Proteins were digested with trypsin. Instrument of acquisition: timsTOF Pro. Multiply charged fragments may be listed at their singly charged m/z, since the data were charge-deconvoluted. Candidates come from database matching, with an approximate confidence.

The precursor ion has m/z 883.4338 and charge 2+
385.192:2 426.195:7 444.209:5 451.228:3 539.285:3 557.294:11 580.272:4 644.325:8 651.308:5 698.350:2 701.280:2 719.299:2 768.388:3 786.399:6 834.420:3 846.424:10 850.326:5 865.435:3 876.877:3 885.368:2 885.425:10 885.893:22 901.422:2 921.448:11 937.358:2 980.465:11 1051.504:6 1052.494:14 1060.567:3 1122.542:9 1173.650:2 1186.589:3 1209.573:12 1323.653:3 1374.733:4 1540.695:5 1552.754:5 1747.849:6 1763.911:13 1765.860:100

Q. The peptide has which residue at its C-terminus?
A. Arginine, written R.

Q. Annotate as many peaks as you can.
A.
451.228 y_3
580.272 y_4
651.308 y_5
865.435 y_6
980.465 y_7
1051.504 y_8
1122.542 y_9
1209.573 y_10
1552.754 y_13
444.209 b_5
557.294 b_6
644.325 b_7
786.399 b_9
901.422 b_10
1186.589 b_12
426.195 b_5-H2O
539.285 b_6-H2O
768.388 b_9-H2O
1765.860 precursor

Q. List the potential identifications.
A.
- GGVTEISAADK[hydroxyisobutyryl]AEEFR | 90%

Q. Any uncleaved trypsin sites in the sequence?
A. No.

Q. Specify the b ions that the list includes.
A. b5, b6, b7, b9, b10 and b12.

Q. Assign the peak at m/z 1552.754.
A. The annotation at m/z 1552.754 is y_13, which stands for the last 13 residues (TEISAADKAEEFR), charge 1+.